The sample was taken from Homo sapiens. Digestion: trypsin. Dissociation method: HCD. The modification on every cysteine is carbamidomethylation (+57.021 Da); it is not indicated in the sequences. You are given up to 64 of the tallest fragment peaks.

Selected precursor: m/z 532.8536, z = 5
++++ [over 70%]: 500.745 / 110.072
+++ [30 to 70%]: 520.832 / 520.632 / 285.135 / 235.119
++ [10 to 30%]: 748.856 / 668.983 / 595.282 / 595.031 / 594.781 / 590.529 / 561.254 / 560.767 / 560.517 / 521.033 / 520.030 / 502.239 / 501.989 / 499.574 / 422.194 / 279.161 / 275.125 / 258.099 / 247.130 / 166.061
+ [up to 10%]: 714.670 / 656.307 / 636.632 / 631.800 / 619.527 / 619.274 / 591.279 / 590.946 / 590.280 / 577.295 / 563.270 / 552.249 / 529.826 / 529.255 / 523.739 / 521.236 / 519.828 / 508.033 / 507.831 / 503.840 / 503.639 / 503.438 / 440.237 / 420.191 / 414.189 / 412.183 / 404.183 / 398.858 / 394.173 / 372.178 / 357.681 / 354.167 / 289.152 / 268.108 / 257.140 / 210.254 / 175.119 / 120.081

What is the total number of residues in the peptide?
Residues: 20.

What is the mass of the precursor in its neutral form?
Using (m/z − 1.00728) × 5, the mass is 2659.232 Da.

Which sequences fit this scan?
* FHHPHPHHHPHHHHHHHHQR, probability 0.99

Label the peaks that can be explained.
- imm H, 110.072
- b2, 285.135
- y15^3+, 668.983
- b3, 422.194
- y11^3+, 499.574
- y11^2+, 748.856
- y9^2+, 631.800
- y13^3+ isotope, 591.279
- y4, 577.295
- y19^5+ isotope, 503.639
- a2, 257.140
- y3, 440.237
- y19^5+ 2nd isotope, 503.840
- y19^5+, 503.438
- y5^2+, 357.681
- p-H2O^5+, 529.255
- imm F, 120.081
- y13^3+, 590.946
- y4^2+, 289.152
- b3-H2O, 404.183
- y16^3+, 714.670
- y8^2+, 563.270
- internal HHP, 372.178
- y14^3+, 636.632
- internal HHH, 412.183
- b5, 656.307
- y1, 175.119